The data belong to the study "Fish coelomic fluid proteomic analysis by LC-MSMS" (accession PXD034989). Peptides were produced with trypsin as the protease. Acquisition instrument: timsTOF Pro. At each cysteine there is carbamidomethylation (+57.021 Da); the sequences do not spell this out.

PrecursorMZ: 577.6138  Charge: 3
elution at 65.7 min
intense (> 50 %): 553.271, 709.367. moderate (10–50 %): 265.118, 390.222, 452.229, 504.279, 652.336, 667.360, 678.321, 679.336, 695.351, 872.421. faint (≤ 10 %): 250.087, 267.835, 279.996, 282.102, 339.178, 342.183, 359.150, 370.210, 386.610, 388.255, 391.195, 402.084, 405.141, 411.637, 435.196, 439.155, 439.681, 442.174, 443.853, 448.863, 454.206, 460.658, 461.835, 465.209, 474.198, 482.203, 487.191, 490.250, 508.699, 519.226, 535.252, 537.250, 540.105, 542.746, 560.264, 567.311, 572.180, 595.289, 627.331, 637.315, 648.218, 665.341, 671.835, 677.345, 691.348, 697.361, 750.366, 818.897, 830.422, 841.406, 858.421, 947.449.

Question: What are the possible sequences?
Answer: [Gln->pyro-Glu]-QPLCLTYYGVTYNR [0.99]

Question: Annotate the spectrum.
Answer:
  265.118 TY internal
  435.196 y3-NH3
  452.229 y3
  482.203 b4
  535.252 y4-H2O
  553.271 y4
  560.264 y9-NH3++
  595.289 b5
  652.336 y5
  678.321 b6-H2O
  691.348 y6-H2O
  709.367 y6
  841.406 b7-H2O
  872.421 y7

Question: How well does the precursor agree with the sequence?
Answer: The deviation from the calculated m/z of 577.6117 is +3.6 ppm.

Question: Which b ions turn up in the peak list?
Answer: b4 and b5.